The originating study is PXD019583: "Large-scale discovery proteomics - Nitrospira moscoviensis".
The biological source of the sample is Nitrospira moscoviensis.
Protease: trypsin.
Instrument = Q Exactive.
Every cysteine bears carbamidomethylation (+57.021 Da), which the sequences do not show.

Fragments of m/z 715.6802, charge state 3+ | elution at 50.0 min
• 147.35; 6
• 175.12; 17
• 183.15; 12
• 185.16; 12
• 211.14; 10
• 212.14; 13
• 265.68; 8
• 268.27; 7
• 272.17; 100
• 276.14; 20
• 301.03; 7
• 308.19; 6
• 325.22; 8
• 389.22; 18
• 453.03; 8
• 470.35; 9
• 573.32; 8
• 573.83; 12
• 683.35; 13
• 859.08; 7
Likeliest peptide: M[+15.9949]KLPIFLDNHSTTPM[+15.9949]DPR [possible, 60%]
Neutral mass: 2144.019 Da
Peak identities: y1+ at 175.12 | LP-CO internal at 183.15 | LP internal at 211.14 | b2-CH4SO+ at 212.14 | y2+ at 272.17 | b2+ at 276.14 | b3-CH4SO+ at 325.22 | b3+ at 389.22